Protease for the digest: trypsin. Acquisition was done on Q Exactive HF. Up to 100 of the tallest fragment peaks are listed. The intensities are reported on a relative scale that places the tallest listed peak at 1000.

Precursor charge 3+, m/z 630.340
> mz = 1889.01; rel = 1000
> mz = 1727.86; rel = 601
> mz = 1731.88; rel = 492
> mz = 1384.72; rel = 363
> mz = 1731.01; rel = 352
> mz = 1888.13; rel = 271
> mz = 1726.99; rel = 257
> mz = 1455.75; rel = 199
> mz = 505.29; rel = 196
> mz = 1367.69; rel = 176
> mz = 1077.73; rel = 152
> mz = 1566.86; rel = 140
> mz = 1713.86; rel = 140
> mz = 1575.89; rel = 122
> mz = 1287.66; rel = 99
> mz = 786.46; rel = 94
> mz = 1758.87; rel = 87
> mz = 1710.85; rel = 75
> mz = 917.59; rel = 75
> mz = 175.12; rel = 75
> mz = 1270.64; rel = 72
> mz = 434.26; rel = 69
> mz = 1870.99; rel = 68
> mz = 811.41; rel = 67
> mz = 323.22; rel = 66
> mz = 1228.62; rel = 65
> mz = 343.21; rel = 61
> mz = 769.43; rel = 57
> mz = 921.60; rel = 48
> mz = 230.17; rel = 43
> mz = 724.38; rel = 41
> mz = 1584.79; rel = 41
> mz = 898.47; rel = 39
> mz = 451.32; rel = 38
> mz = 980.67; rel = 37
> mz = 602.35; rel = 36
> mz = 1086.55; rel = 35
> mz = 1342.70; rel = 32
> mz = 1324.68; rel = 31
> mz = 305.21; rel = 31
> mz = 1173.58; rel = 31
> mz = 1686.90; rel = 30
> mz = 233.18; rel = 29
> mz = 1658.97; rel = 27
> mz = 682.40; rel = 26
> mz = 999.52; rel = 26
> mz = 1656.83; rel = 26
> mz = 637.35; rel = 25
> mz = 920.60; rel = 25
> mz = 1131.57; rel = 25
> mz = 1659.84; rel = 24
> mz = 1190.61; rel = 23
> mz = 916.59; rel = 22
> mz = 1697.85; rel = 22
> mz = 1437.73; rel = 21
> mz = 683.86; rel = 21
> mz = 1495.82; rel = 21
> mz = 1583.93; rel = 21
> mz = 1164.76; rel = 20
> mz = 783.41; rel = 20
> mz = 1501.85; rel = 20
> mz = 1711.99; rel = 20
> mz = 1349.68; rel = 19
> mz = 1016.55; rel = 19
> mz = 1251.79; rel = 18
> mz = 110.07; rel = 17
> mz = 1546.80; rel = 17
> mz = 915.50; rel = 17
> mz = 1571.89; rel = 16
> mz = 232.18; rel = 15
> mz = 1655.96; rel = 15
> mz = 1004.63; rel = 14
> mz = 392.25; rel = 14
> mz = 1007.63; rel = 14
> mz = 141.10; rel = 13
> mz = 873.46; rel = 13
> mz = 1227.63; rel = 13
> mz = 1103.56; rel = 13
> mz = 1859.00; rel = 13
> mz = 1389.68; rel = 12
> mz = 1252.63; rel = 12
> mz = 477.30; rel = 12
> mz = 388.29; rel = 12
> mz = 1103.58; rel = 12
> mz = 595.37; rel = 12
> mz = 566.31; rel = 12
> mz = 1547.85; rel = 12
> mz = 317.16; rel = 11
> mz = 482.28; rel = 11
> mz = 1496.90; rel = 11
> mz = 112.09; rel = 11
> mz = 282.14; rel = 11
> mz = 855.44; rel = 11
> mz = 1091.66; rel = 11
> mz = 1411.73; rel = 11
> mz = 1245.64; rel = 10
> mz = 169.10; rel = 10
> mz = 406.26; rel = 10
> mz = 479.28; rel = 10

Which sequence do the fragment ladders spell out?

Charge 3+ and m/z 630.340 put the neutral mass of the precursor at 1887.998 Da.

y ladder, starting at 19.018 for water plus a proton, read from the C-terminus:
y1 175.12: +156.10 = R
y3 343.21: +168.09 = perhaps A + P (order unknown)
y ion 786.46: +443.25 = a stretch of undetermined residues
y ion 915.50: +129.04 = E
y ion 1016.55: +101.05 = T
y ion 1103.58: +87.03 = S
y ion 1190.61: +87.03 = S
y ion 1287.66: +97.05 = P
y ion 1384.72: +97.06 = P
y ion 1455.75: +71.03 = A
Subtract the last y ion from the whole peptide (MH+): 433.26 = E with the terminal +304.21

Take a proton (1.007) as the start and read the b series from the N-terminus:
b1 434.26: +433.25 = E with the terminal +304.21
b2 505.29: +71.03 = A
b3 602.35: +97.06 = P
b ion 873.46: +271.11 = perhaps D + R (order unknown)
b ion 1103.56: +230.10 = perhaps E + T, or M + V (order unknown)
b ion 1546.80: +443.24 = a stretch of undetermined residues
Remaining mass between the last b ion and MH+ - H2O: 324.19 = a stretch of undetermined residues

Partial sequence: (tmtpro)-EAPPSSTE[443.24][168.09]R.

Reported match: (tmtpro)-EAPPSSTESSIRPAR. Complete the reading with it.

443.24 Da is SSIR, whose residues add up to 443.249.
168.09 Da is PA, whose residues add up to 168.090.
Total: 1887.997 Da calculated, 1887.998 Da from the precursor.

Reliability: almost certain
Assignments: 1889.01 = prec | 1384.72 = y13 | 1455.75 = y14 | 505.29 = b2 | 1367.69 = y13-NH3 | 1287.66 = y12 | 786.46 = y7 | 175.12 = y1 | 1270.64 = y12-NH3 | 434.26 = b1 | 343.21 = y3 | 769.43 = y7-NH3 | 898.47 = y8-NH3 | 602.35 = b3 | 1086.55 = y10-NH3 | 305.21 = whole tag | 1173.58 = y11-NH3 | 682.40 = y6-NH3 | 999.52 = y9-NH3 | 1190.61 = y11 | 1437.73 = y14-H2O | 683.86 = y13-H2O++ | 1016.55 = y9 | 1546.80 = b12 | 915.50 = y8 | 873.46 = b6 | 1103.56 = b8 | 477.30 = a2 | 1103.58 = y10 | 595.37 = y5-NH3 | 482.28 = y4-NH3 | 112.09 = Imm-R-NH3 | 282.14 = PPS internal | 406.26 = a1